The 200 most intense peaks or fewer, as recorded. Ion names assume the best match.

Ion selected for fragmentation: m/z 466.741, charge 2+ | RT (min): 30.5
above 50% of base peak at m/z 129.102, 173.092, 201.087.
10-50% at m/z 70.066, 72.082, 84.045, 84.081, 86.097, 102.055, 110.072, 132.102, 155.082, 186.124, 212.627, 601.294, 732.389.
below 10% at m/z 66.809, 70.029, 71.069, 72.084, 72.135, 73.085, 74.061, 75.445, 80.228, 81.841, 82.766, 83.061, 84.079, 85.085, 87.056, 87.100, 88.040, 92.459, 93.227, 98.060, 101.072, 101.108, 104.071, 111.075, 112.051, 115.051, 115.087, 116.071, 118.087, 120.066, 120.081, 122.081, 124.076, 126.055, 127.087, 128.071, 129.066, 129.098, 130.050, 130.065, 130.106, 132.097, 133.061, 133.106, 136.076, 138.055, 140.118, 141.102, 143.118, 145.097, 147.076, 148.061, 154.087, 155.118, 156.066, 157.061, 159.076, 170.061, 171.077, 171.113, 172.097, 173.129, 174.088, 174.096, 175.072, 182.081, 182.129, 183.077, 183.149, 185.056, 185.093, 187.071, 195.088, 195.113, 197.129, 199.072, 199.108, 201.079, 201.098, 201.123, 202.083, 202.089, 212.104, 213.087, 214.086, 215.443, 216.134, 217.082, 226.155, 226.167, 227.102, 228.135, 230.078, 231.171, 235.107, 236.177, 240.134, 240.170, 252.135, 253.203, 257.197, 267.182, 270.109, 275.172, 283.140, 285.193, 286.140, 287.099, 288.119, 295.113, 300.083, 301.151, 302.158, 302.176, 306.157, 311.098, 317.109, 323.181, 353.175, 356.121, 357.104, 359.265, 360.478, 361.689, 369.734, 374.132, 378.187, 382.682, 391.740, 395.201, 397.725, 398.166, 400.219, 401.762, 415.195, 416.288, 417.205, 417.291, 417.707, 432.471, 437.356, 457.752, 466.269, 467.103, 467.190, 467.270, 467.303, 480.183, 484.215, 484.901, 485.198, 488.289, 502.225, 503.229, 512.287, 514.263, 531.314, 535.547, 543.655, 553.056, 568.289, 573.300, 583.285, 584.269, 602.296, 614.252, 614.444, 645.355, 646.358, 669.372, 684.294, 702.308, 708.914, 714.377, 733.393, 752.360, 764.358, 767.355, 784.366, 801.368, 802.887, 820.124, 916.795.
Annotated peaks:
173.092,a2
201.087,b2
84.081,K-NH3 immonium
86.097,L/I immonium
72.082,V immonium
132.102,y1
102.055,E immonium
84.045,E-H2O immonium
732.389,y7
301.151,internal-DGK
400.219,internal-DGKV
416.288,y4
374.132,internal-SNDG
531.314,y5
317.109,internal-SND
231.171,y2
87.056,N immonium
285.193,internal-GKV
174.096,a2 13C
645.355,y6
415.195,internal-NDGK
288.119,b3
287.099,internal-NDG
733.393,y7 13C
87.100,L/I immonium 13C
85.085,K-NH3 immonium 13C
73.085,V immonium 13C
714.377,y7-H2O
270.109,b3-H2O
359.265,y3
101.108,K immonium
88.040,D immonium
801.368,b8
302.158,internal-DGK 13C
702.308,b7
183.077,b2-H2O
417.291,y4 13C
133.106,y1 13C
684.294,b7-H2O
646.358,y6 13C
323.181,y6++
Peptide call: AESNDGKVL (very strong)
Mods: none; Backbone bonds with an ion: 7 of 8; Protein match: BCL-6 corepressor (BCOR, Q6W2J9); Protein positions: 947-955; Neutral mass: 931.467 Da; Stretches of unproven order: A1-E2

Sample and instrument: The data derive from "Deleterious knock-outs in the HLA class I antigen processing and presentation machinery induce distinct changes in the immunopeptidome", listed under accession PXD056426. The sample was sourced from Homo sapiens. Recorded for this sample: strain: HAP1; material: cultured cells; extract: HLA class I immunopeptides (W6/32 immunoprecipitation). No protease digestion was performed before the peptides were measured. Setup: Q Exactive HF, HCD.